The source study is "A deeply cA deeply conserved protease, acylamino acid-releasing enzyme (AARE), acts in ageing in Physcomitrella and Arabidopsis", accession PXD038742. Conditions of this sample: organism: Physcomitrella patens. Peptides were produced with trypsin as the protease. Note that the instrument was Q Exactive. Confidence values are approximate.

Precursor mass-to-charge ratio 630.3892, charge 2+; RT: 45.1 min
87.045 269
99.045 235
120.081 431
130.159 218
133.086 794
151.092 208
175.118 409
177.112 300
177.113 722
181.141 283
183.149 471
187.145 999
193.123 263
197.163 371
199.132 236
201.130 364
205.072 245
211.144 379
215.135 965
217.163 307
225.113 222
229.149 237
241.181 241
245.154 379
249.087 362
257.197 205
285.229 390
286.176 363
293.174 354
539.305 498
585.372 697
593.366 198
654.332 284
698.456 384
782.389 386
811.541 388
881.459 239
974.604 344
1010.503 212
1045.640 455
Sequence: TLAYLLPILSR
Match probability: 0.99
Modified residues: none | Formula: C60H102N14O15 | Monoisotopic mass: 1258.7649 Da | Matched intensity: 26% | Bonds covered: 6 of 10 | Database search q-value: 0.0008
Interpreted peaks:
a2	187.145
y5	585.372
y9	1045.640
y1	175.118
y7	811.541
y6	698.456
b3	286.176
y8	974.604
Likely also present: GLPPILTALEVQDHNLR/3 at m/z 629.36, with y4 539.305, y5 654.332, y6 782.389, y7 881.459, y8 1010.503